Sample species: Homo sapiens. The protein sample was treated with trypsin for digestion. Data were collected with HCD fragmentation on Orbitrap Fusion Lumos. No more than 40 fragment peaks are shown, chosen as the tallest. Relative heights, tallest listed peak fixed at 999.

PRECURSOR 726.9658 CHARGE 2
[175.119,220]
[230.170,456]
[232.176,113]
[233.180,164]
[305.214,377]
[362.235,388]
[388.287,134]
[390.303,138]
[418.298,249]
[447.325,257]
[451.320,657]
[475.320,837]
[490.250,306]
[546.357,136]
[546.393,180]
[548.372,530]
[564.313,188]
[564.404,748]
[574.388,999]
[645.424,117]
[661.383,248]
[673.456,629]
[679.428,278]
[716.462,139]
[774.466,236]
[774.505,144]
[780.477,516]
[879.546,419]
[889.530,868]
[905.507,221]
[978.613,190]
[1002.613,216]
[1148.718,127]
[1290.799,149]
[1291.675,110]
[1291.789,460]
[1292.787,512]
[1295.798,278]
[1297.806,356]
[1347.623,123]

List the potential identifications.
(tmtpro)-GLVVTDLK(tmtpro) (0.99)

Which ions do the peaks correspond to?
* 305.214 = intact tag
* 362.235 = b1
* 447.325 = a2
* 451.320 = y1
* 475.320 = b2
* 546.357 = y7²⁺
* 546.393 = a3
* 564.404 = y2
* 574.388 = b3
* 673.456 = b4
* 679.428 = y3
* 774.505 = b5
* 780.477 = y4
* 879.546 = y5
* 889.530 = b6
* 978.613 = y6
* 1002.613 = b7

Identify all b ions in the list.
b1, b2, b3, b4, b5, b6 and b7.

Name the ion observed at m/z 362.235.
m/z 362.235 is due to b1, that is, the first residue (G), charge 1+.

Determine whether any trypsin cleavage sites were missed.
No, none.

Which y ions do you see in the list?
y1, y2, y3, y4, y5, y6 and y7.